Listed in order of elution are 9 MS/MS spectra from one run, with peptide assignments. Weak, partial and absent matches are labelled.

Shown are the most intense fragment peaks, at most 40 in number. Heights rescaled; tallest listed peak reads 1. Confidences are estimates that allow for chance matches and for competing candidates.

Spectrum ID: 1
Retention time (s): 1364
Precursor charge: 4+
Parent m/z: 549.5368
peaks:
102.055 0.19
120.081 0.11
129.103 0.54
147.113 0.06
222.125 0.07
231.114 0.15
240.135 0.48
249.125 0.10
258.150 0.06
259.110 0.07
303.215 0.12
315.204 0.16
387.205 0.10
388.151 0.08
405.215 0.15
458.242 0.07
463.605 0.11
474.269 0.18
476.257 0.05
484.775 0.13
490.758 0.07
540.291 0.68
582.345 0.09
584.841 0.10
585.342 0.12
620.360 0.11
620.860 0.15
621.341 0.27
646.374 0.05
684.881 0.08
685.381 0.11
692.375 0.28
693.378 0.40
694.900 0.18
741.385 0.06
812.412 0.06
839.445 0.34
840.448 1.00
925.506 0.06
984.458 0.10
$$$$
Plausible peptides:
1. LAM(ox)DTEEPQYLELKVDKR with an M+1 precursor | uncertain, 60%
Fragment ions: 102.055 immonium E, 303.215 y2, 463.605 y11^3, 582.345 y9^2, 646.374 y10^2, 694.900 y11^2

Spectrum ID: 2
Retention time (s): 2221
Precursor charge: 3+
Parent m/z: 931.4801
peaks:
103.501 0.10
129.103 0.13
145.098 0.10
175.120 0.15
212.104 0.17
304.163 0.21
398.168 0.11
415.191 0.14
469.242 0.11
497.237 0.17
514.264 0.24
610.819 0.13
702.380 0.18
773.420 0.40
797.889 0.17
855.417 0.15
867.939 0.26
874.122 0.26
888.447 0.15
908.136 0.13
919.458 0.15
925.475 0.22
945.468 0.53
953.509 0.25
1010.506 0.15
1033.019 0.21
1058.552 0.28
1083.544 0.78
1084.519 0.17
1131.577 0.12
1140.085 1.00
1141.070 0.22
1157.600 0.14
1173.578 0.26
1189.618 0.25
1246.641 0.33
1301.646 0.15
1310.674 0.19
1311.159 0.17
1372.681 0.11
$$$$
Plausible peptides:
1. ATGANVITNIKDLSAQDLGDAGLVEER plus a sodium ion in place of a proton (+21.982 Da), site not determined | probable, 90%
Fragment ions: 145.098 a2, 175.120 y1, 212.104 b3-H2O, 304.163 y2, 398.168 b5-NH3, 497.237 b6-NH3, 514.264 b6, 610.819 b12^2, 702.380 y6, 773.420 y7, 867.939 b17^2, 874.122 y25^3, 888.447 y8, 919.458 y17^2, 925.475 prec-H2O^3, 945.468 y9, 1010.506 b20^2, 1033.019 y19^2, 1058.552 y10, 1083.544 y20^2, 1131.577 y21-NH3^2, 1140.085 y21^2, 1173.578 y11, 1189.618 y22^2, 1246.641 y23^2, 1301.646 y12, 1310.674 y25^2, 1372.681 y13

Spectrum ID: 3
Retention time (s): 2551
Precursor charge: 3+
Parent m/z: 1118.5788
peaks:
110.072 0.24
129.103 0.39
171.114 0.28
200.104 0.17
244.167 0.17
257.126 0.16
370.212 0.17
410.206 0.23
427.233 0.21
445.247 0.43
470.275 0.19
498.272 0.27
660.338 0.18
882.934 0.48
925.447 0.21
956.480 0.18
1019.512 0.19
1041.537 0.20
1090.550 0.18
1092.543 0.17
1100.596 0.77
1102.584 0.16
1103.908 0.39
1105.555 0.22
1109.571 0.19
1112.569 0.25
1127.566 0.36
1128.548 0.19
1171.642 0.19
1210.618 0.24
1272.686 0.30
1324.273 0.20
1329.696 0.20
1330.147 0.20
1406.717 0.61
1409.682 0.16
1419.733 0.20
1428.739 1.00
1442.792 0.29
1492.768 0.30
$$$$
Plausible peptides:
1. AVAQGAPTPESTFVLEKFGLTAPEVVSSVAGQK, carrying a potassium ion in place of a proton (+37.956 Da) at an undetermined site | uncertain, 40%
Fragment ions: 129.103 y1-H2O, 171.114 b2, 200.104 int. AQ, 257.126 int. AQG, 370.212 b4, 410.206 b5-NH3, 427.233 b5, 470.275 a6, 498.272 b6, 882.934 b17^2, 956.480 b18^2, 1041.537 b20^2, 1100.596 y11, 1112.569 prec-H2O^3, 1127.566 b22^2, 1171.642 y12, 1272.686 y13, 1329.696 y25^2, 1419.733 y27-H2O^2, 1428.739 y27^2, 1442.792 y15, 1492.768 y29^2

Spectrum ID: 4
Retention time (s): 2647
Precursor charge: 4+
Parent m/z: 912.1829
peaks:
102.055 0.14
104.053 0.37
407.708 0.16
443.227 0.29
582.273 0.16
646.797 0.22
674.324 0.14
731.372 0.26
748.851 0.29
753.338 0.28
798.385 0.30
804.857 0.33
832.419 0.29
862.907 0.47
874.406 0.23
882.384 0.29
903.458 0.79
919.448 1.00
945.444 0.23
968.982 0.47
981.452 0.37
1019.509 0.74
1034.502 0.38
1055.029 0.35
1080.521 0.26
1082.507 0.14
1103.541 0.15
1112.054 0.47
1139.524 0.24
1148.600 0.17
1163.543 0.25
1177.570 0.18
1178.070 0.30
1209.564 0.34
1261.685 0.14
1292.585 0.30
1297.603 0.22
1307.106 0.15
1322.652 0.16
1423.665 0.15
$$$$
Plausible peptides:
1. ARTTETATAMEQ(deam)MNATVLEVAQSAGHAAENAENAR | secure, 99%
Fragment ions: 102.055 immonium E, 104.053 immonium M, 407.708 b8-H2O^2, 443.227 b9-H2O^2, 582.273 b11^2, 646.797 b12^2, 674.324 y6, 731.372 b7, 748.851 y15^2, 798.385 y16^2, 804.857 b15^2, 832.419 b8, 862.907 y17^2, 874.406 y8, 903.458 b9, 919.448 y18^2, 945.444 y9, 968.982 y19^2, 1019.509 y20^2, 1034.502 b10, 1055.029 y21^2, 1082.507 y10, 1103.541 y22-NH3^2, 1112.054 y22^2, 1139.524 y11, 1163.543 b11, 1177.570 y23^2, 1178.070 y23^2 isotope, 1209.564 b23-H2O^2, 1292.585 b12, 1297.603 y13

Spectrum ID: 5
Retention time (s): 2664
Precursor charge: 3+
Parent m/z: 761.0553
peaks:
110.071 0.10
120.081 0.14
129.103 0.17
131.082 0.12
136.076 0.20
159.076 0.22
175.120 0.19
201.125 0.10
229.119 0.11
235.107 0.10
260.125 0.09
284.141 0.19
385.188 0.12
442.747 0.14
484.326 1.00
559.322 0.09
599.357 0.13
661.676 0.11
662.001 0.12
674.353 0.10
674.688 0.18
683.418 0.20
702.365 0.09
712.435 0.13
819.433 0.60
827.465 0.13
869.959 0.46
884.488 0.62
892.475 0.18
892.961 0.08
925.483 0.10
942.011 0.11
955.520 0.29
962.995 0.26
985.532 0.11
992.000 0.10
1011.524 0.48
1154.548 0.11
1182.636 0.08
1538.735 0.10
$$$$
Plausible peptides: not identified

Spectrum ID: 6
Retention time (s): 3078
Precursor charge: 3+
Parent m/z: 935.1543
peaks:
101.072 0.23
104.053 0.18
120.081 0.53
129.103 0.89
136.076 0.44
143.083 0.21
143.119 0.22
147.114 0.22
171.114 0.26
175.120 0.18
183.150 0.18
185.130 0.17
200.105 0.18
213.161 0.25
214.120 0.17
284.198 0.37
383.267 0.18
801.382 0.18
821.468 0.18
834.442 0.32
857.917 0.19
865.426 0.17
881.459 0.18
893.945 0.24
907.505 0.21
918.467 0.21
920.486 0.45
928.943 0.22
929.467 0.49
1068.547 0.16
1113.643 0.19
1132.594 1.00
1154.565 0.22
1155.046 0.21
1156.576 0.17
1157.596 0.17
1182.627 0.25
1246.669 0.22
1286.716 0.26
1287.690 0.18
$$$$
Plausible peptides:
1. AVLVLGHM(ox)NPDTDSIIAAIGVADLMTK, carrying a sodium ion in place of a proton (+21.982 Da) at an undetermined site | outside chance, 20%
2. AVLVLGHMNP(ox)DTDSIIAAIGVADLMTK with a sodium ion in place of a proton (+21.982 Da); the site is not settled | outside chance, 15%
3. AVLVLGH(ox)MNPDTDSIIAAIGVADLMTK plus a sodium ion in place of a proton (+21.982 Da), site not determined | outside chance, 5%
The site of the modification is ambiguous.
Fragment ions, assuming the first: 104.053 immonium M, 129.103 y1-H2O, 143.119 a2, 147.114 y1, 171.114 b2, 284.198 b3, 383.267 b4, 801.382 b15^2, 834.442 y8, 857.917 b16^2, 918.467 y18-NH3^2, 929.467 prec-NH3^3, 1154.565 y22^2, 1156.576 b23^2

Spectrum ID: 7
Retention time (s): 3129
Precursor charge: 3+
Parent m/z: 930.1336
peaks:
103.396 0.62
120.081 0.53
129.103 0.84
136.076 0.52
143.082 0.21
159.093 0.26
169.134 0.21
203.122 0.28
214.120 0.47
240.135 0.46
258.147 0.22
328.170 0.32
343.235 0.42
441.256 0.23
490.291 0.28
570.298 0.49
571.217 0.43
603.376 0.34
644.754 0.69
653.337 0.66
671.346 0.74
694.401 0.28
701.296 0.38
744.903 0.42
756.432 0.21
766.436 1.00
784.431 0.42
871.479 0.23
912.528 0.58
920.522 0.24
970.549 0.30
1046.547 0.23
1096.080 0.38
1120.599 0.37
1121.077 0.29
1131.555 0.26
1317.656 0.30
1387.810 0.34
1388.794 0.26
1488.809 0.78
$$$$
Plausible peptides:
1. MVGFNPDNIDFIPVASLLGDNVFKK + a potassium ion in place of a proton (+37.956 Da) (site open) | uncertain, 40%
Fragment ions: 120.081 immonium F, 129.103 y1-H2O, 203.122 a2, 694.401 y13^2, 920.522 y8, 1387.810 y13

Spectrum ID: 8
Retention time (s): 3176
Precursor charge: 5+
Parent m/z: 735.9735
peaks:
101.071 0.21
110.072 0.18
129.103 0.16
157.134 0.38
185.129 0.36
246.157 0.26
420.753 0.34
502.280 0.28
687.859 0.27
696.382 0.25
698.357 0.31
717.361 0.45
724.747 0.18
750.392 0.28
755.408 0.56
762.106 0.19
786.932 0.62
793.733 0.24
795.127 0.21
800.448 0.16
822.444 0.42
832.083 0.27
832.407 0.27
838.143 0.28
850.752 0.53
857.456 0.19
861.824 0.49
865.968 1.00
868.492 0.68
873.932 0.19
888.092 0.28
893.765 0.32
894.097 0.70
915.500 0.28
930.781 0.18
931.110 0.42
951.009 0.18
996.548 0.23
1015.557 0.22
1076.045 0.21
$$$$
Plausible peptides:
1. ALERLDGLQEGDEVEEIVERFEDVAHHLAEAR with an M+1 precursor | probable, 90%
Fragment ions: 101.071 immonium Q, 110.072 immonium H, 157.134 a2, 185.129 b2, 246.157 y2, 502.280 y9^2, 696.382 y6, 717.361 y18^3, 750.392 y19^3, 755.408 b7, 850.752 y22^3, 868.492 b8, 893.765 y23^3, 894.097 y23^3 isotope, 996.548 b9

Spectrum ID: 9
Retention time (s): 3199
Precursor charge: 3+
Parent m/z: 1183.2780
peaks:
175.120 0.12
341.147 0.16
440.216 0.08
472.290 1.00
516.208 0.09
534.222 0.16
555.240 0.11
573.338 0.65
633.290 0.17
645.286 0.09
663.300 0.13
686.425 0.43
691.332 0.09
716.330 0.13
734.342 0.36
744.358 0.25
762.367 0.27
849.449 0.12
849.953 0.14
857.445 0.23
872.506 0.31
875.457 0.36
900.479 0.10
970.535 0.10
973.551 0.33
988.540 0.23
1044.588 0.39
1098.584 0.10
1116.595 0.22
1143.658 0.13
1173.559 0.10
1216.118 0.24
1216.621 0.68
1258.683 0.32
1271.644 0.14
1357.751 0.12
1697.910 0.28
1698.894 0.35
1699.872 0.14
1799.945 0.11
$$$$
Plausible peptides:
1. ALTFDDVLLQPGYSEVTPDQVDVATWLTPSIR with an M+1 precursor | uncertain, 60%
2. ALTFDDVLLQPGYSEVTPDQ(deam)VDVATWLTPSIR | outside chance, 35%
Either deamidation, or the instrument picked a heavier isotope.
Fragment ions, assuming the first: 175.120 y1, 341.147 int. PDQ, 440.216 int. PDQV, 472.290 y4, 534.222 int. PGYSE, 555.240 int. PDQVD, 573.338 y5, 633.290 int. PGYSEV, 645.286 b6-H2O, 663.300 b6, 686.425 y6, 744.358 b7-H2O, 762.367 b7, 849.449 y15^2, 849.953 y15^2 isotope, 857.445 b8-H2O, 872.506 y7, 875.457 b8, 970.535 b9-H2O, 973.551 y8, 988.540 b9, 1044.588 y9, 1098.584 b10-H2O, 1116.595 b10, 1143.658 y10, 1216.118 y22^2, 1216.621 y22^2 isotope, 1258.683 y11, 1271.644 y23-NH3^2, 1357.751 y12, 1697.910 y15

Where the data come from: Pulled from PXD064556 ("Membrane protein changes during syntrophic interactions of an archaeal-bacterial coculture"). The study covers Nitratidesulfovibrio vulgaris str. Hildenborough and Methanococcus maripaludis S2. Experimental condition: material: whole cells; medium: CCMA medium, anaerobic, 37 °C; time: stationary phase. Digestion: trypsin. The mass spectrometer used was Orbitrap Exploris 480, with HCD as the fragmentation method.